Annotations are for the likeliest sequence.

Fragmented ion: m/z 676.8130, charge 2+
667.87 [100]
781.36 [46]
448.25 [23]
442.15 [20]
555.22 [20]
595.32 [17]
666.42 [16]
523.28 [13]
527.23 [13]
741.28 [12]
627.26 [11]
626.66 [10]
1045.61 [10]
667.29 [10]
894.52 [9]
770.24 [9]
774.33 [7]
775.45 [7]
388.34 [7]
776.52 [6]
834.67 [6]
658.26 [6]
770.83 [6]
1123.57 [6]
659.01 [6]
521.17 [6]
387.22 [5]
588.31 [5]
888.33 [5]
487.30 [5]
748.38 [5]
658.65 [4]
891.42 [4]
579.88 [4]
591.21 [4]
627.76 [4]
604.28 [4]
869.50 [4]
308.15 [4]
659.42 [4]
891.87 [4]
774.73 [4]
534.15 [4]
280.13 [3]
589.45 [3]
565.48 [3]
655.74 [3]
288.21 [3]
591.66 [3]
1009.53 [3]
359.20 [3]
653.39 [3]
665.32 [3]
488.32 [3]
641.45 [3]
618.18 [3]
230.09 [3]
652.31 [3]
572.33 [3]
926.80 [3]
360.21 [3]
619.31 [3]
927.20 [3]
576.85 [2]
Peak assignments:
mz,ion
288.21,y2 +LR
448.25,y3 +C[Carbamidomethyl]
595.32,y4 +F
666.42,y5 +A
781.36,y6 +D
894.52,y7 +I
1009.53,y8 +D
1123.57,y9 +N
230.09,b2 +QT
572.33,b5 +NDI
442.15,b4-NH3
555.22,b5-NH3
741.28,b7-NH3
888.33,b8-NH3
667.87,p-H2O²⁺
First choice: QTNDIDAFC[Carbamidomethyl]LR (99%)
Mods: carbamidomethylation on C9
Theoretical neutral mass: 1351.6190 Da
Intensity explained: 53%
Cleavages seen: 8 of 10
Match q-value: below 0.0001
Taxon: Prymnesium parvum

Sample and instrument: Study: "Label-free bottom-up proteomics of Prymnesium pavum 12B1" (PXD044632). The material is from Prymnesium parvum. Sample details: strain: 12B1; material: lyophilized cell pellet; extract: tryptic peptides (urea/SDS lysate). The protein sample was treated with trypsin for digestion. Run on Orbitrap Fusion, fragmented with CID. Expect fragment mass errors of up to 0.5 m/z.